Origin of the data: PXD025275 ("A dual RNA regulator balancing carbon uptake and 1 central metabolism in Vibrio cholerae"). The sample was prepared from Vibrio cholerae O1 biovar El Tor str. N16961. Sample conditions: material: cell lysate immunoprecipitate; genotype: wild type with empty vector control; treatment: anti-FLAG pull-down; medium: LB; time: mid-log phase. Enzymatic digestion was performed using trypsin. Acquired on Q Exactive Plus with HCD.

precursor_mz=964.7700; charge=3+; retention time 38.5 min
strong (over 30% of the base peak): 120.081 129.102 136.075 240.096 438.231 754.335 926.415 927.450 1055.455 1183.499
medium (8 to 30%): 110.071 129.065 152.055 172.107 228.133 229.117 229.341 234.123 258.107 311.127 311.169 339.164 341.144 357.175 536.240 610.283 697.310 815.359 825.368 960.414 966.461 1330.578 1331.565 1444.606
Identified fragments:
120.081	immonium F
129.065	int GA
129.102	y1-H2O
136.075	immonium Y
228.133	int QV
229.117	int EV
240.096	b2-H2O
258.107	b2
339.164	b3-H2O
357.175	b3
438.231	y4
536.240	y5-NH3
610.283	y6
697.310	y7
754.335	y8
825.368	y9
926.415	y10
960.414	b9
1055.455	y11
1183.499	y12
1330.578	y13
1331.565	b12-H2O
1444.606	y14
Best candidate: EQVQSMGAEFLEVNFQETAGSGDGYAK, probable
Mods: none
Chemical formula: C124H186N32O46S
Share of listed intensity explained: 80%
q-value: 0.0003
Neutral mass: 2891.288 Da
Residues whose order the peaks leave open: E1-Q2, Q4-E9, F10-V13, G22-D23, G24-K27